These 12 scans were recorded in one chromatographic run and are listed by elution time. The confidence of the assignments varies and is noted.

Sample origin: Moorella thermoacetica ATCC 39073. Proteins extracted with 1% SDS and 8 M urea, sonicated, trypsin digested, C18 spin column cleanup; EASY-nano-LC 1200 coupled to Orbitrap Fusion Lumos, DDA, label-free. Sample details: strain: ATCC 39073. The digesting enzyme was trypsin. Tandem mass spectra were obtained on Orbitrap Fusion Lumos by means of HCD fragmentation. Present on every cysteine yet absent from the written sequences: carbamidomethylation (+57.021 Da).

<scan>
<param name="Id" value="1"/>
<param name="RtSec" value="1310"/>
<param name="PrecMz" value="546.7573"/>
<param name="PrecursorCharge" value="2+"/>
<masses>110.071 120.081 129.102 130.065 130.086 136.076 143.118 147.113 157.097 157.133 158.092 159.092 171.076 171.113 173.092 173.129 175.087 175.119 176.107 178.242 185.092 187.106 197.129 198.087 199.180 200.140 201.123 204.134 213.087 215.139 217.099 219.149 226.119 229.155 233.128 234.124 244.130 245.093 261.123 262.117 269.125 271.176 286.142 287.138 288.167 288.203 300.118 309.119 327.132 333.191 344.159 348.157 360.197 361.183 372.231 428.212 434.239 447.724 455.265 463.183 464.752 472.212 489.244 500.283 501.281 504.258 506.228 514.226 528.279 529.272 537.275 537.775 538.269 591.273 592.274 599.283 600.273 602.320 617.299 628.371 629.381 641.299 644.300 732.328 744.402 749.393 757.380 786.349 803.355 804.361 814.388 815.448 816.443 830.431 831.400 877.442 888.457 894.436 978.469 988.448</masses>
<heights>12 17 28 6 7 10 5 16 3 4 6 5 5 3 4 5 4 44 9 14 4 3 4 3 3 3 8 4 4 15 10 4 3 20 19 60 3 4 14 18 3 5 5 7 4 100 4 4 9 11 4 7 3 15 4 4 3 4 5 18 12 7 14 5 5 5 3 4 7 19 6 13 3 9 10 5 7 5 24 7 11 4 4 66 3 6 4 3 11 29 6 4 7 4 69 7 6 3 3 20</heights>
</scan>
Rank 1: NFVN[Deamidated]QQGER
Confidence in the match: high
Modified residues: deamidation on N4; Theoretical neutral mass: 1091.4996 Da; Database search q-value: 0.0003; Protein match: Single-stranded DNA-binding protein (Moth_0129, Q2RM71)
Peak labels: 175.119: y1; 489.244: y4; 617.299: y5; 831.400: y7; 978.469: y8; 262.117: b2; 361.183: b3; 732.328: b6; 158.092: y1-17; 287.138: y2-17; 472.212: y4-17; 599.283: y5-18; 600.273: y5-17; 245.093: b2-17; 344.159: b3-17; 234.124: a2; 333.191: a3; 120.081: Imm-F

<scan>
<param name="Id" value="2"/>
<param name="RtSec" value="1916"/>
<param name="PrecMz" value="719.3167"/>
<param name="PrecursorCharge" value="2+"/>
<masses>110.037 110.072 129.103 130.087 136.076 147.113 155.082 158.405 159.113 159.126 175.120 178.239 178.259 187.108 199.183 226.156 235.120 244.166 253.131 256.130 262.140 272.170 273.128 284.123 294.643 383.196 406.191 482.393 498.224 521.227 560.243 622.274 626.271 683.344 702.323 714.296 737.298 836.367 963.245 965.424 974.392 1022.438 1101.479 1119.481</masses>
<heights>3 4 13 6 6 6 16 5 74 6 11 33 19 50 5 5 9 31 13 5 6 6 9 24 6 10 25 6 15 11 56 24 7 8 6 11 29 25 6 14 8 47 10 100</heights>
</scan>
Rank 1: SVMPGEVDTDGSDK selected as M+1
Confidence in the match: high
Modified residues: none; Theoretical neutral mass: 1435.6137 Da; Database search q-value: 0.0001; Protein match: Uncharacterized protein (Moth_1808, Q2RHI1)
Peak labels: 147.113: y1; 262.140: y2; 406.191: y4; 521.227: y5; 622.274: y6; 737.298: y7; 836.367: y8; 965.424: y9; 1022.438: y10; 1119.481: y11; 560.243: y11^2; 187.108: b2; 129.103: y1-18; 130.087: y1-17; 1101.479: y11-18; 159.113: a2; 155.082: int. PG; 284.123: int. PGE; 383.196: int. PGEV; 498.224: int. PGEVD

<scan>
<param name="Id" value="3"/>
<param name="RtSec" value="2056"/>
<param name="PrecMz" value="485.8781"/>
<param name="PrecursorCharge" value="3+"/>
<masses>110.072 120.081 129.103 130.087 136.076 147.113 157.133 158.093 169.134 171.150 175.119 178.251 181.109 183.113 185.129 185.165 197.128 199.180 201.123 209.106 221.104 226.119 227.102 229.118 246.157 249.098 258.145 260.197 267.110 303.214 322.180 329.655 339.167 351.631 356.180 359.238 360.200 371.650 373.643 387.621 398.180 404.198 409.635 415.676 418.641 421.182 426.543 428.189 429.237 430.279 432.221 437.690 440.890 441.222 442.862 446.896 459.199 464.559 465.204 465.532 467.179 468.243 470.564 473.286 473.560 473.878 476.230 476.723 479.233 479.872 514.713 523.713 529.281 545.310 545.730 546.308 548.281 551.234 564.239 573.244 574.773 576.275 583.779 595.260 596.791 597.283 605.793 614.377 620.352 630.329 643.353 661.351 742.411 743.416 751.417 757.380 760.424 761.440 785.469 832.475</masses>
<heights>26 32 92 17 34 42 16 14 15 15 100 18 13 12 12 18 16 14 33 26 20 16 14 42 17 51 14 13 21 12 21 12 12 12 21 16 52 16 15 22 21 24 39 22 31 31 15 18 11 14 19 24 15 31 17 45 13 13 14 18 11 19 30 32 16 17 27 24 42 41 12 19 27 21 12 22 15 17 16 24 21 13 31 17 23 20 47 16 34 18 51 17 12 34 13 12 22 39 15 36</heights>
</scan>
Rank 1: EHVTDTDFIGQR and a calcium ion in place of two protons (+37.947 Da), position not fixed by the fragments
Confidence in the match: fairly high
Peak labels: 175.119: y1; 360.200: y3; 473.286: y4; 620.352: y5; 437.690: y7^2; 545.730: y9^2; 595.260: y10^2; 442.862: y11^3; 267.110: b2; 418.641: b7^2; 158.093: y1-17; 249.098: b2-18; 564.239: b5-18; 409.635: b7-18^2; 479.872: precursor-18^3; 110.072: Imm-H; 120.081: Imm-F

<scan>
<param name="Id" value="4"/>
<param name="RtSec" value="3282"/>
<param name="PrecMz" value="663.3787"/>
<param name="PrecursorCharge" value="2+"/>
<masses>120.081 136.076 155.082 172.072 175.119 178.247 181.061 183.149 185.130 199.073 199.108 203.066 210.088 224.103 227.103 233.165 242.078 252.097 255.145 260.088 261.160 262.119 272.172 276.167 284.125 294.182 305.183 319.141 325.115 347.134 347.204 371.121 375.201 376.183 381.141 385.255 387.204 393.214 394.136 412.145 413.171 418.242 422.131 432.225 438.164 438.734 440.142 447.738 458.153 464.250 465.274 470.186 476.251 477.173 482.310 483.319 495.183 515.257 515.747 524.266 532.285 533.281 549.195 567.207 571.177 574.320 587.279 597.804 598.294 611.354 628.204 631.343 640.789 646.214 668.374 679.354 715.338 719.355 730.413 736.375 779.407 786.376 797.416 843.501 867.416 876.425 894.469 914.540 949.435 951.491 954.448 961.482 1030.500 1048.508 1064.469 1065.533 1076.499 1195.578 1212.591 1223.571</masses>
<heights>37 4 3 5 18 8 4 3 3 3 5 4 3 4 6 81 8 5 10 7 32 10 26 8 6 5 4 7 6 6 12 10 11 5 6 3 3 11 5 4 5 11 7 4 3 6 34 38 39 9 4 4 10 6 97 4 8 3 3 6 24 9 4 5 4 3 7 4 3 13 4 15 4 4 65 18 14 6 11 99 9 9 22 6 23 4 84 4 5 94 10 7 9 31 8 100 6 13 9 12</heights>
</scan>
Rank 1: EPLAAIVGPTATGK selected as M+1
Confidence in the match: low
Peak labels: 305.183: y3; 574.320: y6; 631.343: y7; 730.413: y8; 843.501: y9; 914.540: y10; 227.103: b2; 393.214: b4-18; 464.250: b5-18; 199.108: a2

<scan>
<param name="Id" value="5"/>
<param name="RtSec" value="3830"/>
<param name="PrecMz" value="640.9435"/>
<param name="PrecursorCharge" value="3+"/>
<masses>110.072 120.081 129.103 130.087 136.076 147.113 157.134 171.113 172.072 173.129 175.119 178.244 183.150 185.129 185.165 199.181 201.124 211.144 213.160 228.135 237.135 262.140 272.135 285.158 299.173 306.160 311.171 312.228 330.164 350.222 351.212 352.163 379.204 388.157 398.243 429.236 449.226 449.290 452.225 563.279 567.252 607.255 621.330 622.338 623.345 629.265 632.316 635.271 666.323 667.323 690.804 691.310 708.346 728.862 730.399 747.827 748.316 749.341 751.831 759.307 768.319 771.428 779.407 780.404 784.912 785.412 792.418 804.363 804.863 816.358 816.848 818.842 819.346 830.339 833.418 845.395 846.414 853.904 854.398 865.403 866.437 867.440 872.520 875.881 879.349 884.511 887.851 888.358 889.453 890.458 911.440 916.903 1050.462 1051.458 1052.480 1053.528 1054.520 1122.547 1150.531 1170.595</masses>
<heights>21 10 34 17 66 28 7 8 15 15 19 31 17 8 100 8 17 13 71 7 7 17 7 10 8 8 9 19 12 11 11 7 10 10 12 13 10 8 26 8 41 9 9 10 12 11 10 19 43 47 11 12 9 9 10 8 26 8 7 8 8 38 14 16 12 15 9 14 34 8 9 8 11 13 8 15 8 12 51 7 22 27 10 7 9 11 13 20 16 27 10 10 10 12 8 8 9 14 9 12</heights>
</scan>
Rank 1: GNLTHVDFYQVSMEDK and a calcium ion in place of two protons (+37.947 Da), position not fixed by the fragments
Confidence in the match: fairly high
Peak labels: 147.113: y1; 262.140: y2; 768.319: y12^2; 818.842: y13^2; 172.072: b2; 285.158: b3; 622.338: b6; 388.157: b7^2; 607.255: b10^2; 830.339: b14^2; 887.851: b15^2; 129.103: y1-18; 130.087: y1-17; 691.310: y6-17; 819.346: y7-17; 759.307: y12-18^2; 879.349: b15-17^2; 635.271: precursor-17^3; 110.072: Imm-H; 120.081: Imm-F; 136.076: Imm-Y; 888.358: b15^2 13C

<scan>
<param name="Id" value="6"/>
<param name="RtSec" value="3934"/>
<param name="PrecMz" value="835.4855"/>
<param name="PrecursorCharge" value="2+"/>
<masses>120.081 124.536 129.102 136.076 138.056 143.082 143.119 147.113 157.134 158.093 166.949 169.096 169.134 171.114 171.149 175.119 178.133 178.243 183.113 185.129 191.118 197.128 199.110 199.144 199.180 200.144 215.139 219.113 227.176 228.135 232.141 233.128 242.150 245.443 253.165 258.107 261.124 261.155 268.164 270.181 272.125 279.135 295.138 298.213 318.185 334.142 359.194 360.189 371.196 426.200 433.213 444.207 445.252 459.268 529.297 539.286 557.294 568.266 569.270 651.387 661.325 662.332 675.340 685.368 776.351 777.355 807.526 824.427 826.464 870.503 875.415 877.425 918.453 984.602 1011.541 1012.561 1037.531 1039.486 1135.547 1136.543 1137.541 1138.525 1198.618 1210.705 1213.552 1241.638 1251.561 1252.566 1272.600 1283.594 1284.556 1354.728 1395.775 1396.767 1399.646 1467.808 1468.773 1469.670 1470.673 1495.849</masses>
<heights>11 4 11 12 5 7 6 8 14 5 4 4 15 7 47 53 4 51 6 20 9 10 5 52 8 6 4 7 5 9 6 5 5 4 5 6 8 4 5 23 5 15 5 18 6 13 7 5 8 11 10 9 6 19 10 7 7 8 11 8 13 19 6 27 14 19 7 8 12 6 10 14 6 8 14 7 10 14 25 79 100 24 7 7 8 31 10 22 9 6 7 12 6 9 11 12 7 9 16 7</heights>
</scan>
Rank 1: AIIIGFNVRPEANVR selected as M+1
Confidence in the match: medium
Peak labels: 175.119: y1; 459.268: y4; 685.368: y6; 185.129: b2; 298.213: b3; 984.602: b9; 1210.705: b11; 1395.775: b13; 158.093: y1-17; 1241.638: y11-17; 1354.728: y12-17; 1467.808: y13-17; 157.134: a2; 826.464: precursor-17^2; 120.081: Imm-F; 1396.767: b13 13C

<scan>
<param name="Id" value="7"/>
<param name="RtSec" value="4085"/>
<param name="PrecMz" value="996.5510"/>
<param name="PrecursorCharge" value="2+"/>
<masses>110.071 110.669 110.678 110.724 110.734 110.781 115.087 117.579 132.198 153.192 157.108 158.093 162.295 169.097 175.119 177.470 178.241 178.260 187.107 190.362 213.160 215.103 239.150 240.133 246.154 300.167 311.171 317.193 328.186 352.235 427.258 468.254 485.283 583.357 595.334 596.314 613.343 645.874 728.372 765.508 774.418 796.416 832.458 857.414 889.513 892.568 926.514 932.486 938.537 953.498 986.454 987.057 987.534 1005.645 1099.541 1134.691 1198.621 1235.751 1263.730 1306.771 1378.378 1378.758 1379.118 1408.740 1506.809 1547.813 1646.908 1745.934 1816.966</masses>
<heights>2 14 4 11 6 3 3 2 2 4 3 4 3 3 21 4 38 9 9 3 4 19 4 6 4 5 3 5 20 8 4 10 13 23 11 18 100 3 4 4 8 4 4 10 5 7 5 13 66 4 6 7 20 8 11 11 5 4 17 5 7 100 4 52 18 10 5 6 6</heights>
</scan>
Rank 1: DVLVRPIVLEEDQPAAAR selected as M+1
Confidence in the match: high
Modified residues: none; Theoretical neutral mass: 1990.0847 Da; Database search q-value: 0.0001
Peak labels: 175.119: y1; 246.154: y2; 317.193: y3; 485.283: y5; 613.343: y6; 728.372: y7; 857.414: y8; 986.454: y9; 1099.541: y10; 1198.621: y11; 1408.740: y13; 832.458: y15^2; 938.537: y17^2; 215.103: b2; 328.186: b3; 427.258: b4; 583.357: b5; 892.568: b8; 1005.645: b9; 1134.691: b10; 1263.730: b11; 1378.758: b12; 1506.809: b13; 1745.934: b16; 1816.966: b17; 157.108: y1-18; 158.093: y1-17; 300.167: y3-17; 468.254: y5-17; 596.314: y6-17; 1547.813: y14-17; 774.418: y14-17^2; 1646.908: y15-17; 187.107: a2; 987.057: precursor-18^2; 987.534: precursor-17^2; 169.097: int. PA; 213.160: int. VL; 240.133: int. PAA; 311.171: int. PAAA

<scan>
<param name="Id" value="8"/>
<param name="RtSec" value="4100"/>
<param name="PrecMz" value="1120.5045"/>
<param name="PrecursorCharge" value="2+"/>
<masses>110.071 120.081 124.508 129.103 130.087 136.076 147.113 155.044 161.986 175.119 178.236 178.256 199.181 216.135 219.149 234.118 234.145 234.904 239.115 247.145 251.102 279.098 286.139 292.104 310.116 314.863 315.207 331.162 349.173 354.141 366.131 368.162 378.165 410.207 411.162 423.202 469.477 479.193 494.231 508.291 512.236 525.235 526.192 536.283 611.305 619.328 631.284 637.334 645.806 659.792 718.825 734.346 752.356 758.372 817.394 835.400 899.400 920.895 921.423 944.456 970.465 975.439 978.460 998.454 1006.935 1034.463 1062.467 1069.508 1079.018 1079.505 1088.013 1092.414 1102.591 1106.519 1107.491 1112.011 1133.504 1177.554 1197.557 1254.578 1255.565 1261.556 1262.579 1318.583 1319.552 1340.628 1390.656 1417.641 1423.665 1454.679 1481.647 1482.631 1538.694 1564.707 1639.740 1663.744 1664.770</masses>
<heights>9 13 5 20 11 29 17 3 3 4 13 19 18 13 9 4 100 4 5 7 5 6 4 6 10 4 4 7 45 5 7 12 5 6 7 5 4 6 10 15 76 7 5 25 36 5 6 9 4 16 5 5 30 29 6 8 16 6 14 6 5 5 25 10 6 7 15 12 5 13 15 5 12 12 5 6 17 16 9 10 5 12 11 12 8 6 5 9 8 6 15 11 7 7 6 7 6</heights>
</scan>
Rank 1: IIGDHTDM[Oxidation]YAQGYFVYDSK selected as M+1
Confidence in the match: high
Modified residues: oxidation on M8; Theoretical neutral mass: 2237.9939 Da; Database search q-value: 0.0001
Peak labels: 147.113: y1; 234.145: y2; 349.173: y3; 512.236: y4; 611.305: y5; 758.372: y6; 921.423: y7; 978.460: y8; 1106.519: y9; 1177.554: y10; 1340.628: y11; 920.895: y15^2; 1006.935: y17^2; 536.283: b5; 637.334: b6; 752.356: b7; 899.400: b8; 1062.467: b9; 1133.504: b10; 1261.556: b11; 631.284: b11^2; 1318.583: b12; 659.792: b12^2; 1481.647: b13; 129.103: y1-18; 130.087: y1-17; 216.135: y2-18; 331.162: y3-18; 494.231: y4-18; 1423.665: y12-64; 1538.694: y13-64; 1639.740: y14-64; 619.328: b6-18; 734.346: b7-18; 835.400: b8-64; 1197.557: b11-64; 1254.578: b12-64; 1417.641: b13-64; 1564.707: b14-64; 199.181: a2; 508.291: a5; 1034.463: a9; 1088.013: precursor-64^2; 219.149: int. FV-28; 239.115: int. HT; 247.145: int. FV; 251.102: int. YD-28; 279.098: int. YD; 286.139: int. IGD; 310.116: int. GDH; 354.141: int. DHT; 366.131: int. YDS; 368.162: int. GYF; 378.165: int. VYD; 410.207: int. YFV; 411.162: int. GDHT; 423.202: int. IGDH; 525.235: int. FVYD; 110.071: Imm-H; 120.081: Imm-F; 136.076: Imm-Y

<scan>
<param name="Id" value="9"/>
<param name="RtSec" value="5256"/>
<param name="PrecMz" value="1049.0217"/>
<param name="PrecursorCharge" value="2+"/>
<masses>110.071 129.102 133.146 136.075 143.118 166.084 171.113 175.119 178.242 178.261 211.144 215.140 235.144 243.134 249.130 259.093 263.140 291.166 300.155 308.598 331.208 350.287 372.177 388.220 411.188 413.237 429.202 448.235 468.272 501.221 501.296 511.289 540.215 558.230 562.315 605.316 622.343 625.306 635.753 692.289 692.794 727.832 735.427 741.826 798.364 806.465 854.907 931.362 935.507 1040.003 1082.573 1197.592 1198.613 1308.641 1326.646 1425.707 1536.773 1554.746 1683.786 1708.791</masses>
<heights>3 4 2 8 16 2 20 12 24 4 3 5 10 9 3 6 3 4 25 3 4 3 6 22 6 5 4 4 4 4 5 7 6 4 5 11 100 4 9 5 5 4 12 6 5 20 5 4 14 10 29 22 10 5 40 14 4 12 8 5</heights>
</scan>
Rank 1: GLELEEVEDFEAIPGHGVR selected as M+1
Confidence in the match: high
Modified residues: none; Theoretical neutral mass: 2095.0222 Da; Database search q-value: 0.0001
Peak labels: 175.119: y1; 331.208: y3; 468.272: y4; 622.343: y6; 735.427: y7; 806.465: y8; 935.507: y9; 1082.573: y10; 1197.592: y11; 1326.646: y12; 1425.707: y13; 1554.746: y14; 1683.786: y15; 171.113: b2; 300.155: b3; 413.237: b4; 605.316: y6-17; 1308.641: y12-18; 143.118: a2; 1040.003: precursor-17^2; 211.144: int. IP; 215.140: int. LE-28; 243.134: int. LE; 259.093: int. EE; 372.177: int. ELE; 501.221: int. ELEE; 110.071: Imm-H

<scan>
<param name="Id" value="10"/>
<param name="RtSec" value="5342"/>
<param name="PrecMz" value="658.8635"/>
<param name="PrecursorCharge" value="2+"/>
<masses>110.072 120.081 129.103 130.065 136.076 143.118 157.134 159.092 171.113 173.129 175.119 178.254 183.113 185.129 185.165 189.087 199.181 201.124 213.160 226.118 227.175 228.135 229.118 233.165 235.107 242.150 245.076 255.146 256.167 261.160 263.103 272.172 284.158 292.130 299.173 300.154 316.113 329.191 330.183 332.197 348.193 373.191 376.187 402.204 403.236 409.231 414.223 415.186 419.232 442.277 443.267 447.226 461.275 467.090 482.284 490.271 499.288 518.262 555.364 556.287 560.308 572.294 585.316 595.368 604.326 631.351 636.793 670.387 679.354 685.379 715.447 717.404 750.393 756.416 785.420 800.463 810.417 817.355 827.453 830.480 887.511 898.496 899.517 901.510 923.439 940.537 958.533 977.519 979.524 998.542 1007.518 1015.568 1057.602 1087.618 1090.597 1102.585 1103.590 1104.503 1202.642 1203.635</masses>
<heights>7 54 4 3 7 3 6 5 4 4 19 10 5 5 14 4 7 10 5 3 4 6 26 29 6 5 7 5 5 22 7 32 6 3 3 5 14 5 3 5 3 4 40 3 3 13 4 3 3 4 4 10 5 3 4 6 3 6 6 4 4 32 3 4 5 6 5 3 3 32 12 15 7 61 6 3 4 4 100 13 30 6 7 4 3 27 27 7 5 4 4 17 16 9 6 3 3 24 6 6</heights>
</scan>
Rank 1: LDFLAALYHPR selected as M+1
Confidence in the match: high
Modified residues: none; Theoretical neutral mass: 1314.7085 Da; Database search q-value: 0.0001
Peak labels: 175.119: y1; 272.172: y2; 409.231: y3; 572.294: y4; 685.379: y5; 756.416: y6; 827.453: y7; 940.537: y8; 1202.642: y10; 229.118: b2; 376.187: b3; 560.308: b5; 631.351: b6; 255.146: y2-17; 201.124: a2; 348.193: a3; 157.134: int. LA-28; 185.129: int. LA; 233.165: int. FL-28; 235.107: int. DF-28; 256.167: int. LAA; 261.160: int. FL; 263.103: int. DF; 332.197: int. FLA; 403.236: int. FLAA; 419.232: int. AALY; 447.226: int. DFLA; 110.072: Imm-H; 120.081: Imm-F; 136.076: Imm-Y

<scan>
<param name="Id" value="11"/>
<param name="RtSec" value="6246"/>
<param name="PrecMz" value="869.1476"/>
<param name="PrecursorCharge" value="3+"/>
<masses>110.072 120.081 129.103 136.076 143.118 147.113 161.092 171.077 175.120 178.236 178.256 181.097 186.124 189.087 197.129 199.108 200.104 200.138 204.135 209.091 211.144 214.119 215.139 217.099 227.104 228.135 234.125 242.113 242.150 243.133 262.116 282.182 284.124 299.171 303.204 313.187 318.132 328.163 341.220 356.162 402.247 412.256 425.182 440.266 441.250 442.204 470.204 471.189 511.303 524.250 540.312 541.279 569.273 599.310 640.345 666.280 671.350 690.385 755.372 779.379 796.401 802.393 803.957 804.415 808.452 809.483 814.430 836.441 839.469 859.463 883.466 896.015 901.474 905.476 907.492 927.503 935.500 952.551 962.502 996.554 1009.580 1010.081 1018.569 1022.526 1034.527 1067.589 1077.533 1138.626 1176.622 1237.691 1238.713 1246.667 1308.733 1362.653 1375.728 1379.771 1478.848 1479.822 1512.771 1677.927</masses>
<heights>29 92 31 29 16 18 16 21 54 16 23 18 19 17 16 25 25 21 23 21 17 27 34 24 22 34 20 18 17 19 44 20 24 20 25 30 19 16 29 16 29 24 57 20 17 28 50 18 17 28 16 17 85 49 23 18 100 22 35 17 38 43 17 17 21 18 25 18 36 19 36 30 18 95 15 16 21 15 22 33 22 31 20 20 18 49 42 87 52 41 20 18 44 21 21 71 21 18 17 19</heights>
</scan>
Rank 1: EPFNVNLLAQVAAVAALKDEAHVGK selected as M+1
Confidence in the match: high
Modified residues: none; Theoretical neutral mass: 2603.4071 Da; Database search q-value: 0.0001
Peak labels: 147.113: y1; 204.135: y2; 303.204: y3; 440.266: y4; 511.303: y5; 640.345: y6; 755.372: y7; 883.466: y8; 996.554: y9; 1067.589: y10; 1138.626: y11; 1237.691: y12; 1308.733: y13; 1379.771: y14; 690.385: y14^2; 1478.848: y15; 803.957: y16^2; 1677.927: y17; 839.469: y17^2; 896.015: y18^2; 952.551: y19^2; 1009.580: y20^2; 227.104: b2; 927.503: b8; 129.103: y1-18; 186.124: y2-18; 209.091: b2-18; 356.162: b3-18; 470.204: b4-18; 471.189: b4-17; 569.273: b5-18; 796.401: b7-18; 199.108: a2; 242.150: int. VAA; 299.171: int. AQV; 313.187: int. LAQ; 328.163: int. NVN; 341.220: int. NLL; 412.256: int. NLLA; 441.250: int. NVNL; 110.072: Imm-H; 120.081: Imm-F; 1010.081: y20^2 13C

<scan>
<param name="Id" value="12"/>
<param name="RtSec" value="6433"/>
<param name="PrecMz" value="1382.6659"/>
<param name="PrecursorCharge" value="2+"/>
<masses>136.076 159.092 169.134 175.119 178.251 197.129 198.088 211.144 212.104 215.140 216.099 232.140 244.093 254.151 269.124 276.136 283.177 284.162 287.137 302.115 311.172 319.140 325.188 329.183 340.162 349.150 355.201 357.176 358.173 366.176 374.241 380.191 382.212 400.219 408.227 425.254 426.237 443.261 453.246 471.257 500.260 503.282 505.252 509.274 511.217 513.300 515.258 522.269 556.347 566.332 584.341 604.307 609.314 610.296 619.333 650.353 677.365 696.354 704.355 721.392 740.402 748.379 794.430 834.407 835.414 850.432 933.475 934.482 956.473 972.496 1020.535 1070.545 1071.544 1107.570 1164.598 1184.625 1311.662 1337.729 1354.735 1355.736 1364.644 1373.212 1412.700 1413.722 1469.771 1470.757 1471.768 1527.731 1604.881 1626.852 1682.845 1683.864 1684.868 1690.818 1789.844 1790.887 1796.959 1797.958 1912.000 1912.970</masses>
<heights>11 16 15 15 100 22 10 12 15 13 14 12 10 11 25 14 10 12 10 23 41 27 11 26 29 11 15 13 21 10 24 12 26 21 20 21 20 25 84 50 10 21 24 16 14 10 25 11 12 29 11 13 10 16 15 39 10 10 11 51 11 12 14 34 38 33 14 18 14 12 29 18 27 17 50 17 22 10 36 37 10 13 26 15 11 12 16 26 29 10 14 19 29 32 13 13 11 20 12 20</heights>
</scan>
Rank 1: AAGGTLISSSEVYDTFGSGLEAFENIK selected as M+1
Confidence in the match: fairly high
Modified residues: none; Theoretical neutral mass: 2762.3287 Da; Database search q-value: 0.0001; Protein match: AAA+ ATPase domain-containing protein (Moth_0638, Q2RKS3)
Peak labels: 374.241: y3; 503.282: y4; 650.353: y5; 721.392: y6; 850.432: y7; 1020.535: y9; 1107.570: y10; 1164.598: y11; 1311.662: y12; 1412.700: y13; 1527.731: y14; 358.173: b5; 471.257: b6; 584.341: b7; 704.355: y6-17; 340.162: b5-18; 453.246: b6-18; 566.332: b7-18; 740.402: b9-18; 956.473: b11-18; 443.261: a6; 556.347: a7; 198.088: int. GGT-18; 216.099: int. GGT; 287.137: int. AGGT; 329.183: int. GGTL; 349.150: int. FGSG; 357.176: int. ENI; 136.076: Imm-Y